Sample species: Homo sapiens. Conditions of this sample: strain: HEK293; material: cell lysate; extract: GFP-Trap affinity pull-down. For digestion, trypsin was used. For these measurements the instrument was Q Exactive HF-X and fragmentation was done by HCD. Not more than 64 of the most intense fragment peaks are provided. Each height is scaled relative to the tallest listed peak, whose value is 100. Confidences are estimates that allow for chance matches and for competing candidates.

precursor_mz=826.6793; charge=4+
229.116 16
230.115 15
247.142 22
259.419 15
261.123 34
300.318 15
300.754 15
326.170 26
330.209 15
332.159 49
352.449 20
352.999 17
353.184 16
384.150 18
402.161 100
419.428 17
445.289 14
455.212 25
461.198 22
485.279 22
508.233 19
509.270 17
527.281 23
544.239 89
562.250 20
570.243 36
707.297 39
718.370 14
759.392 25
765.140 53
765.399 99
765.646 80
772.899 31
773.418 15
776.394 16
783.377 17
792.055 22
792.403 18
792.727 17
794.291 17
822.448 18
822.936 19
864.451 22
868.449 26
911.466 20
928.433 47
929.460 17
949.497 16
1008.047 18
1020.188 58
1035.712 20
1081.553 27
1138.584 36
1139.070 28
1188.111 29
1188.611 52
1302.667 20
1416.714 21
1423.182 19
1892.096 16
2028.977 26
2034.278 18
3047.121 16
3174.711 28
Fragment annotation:
| m/z | ion |
|---|---|
| 445.29 | y4+ |
| 330.21 | y6++ |
| 1416.71 | y13+ |
| 772.90 | y14++ |
| 822.45 | y15++ |
| 1008.05 | y18++ |
| 1081.55 | y19++ |
| 1138.58 | y20++ |
| 759.39 | y20+++ |
| 1188.11 | y21++ |
| 792.40 | y21+++ |
| 868.45 | y23+++ |
| 911.47 | y24+++ |
| 765.14 | y27++++ |
| 247.14 | b2+ |
| 929.46 | b8+ |
| 1020.19 | b27+++ |
| 1188.61 | y21++ isotope |
Best hit: FVPDLEDIVNFEELVKEEGLAEETLKAAR
Assignment confidence: strong
Mass error: -1.2 ppm | Matched intensity: 28% | Taxon: Homo sapiens | Neutral mass: 3302.688 Da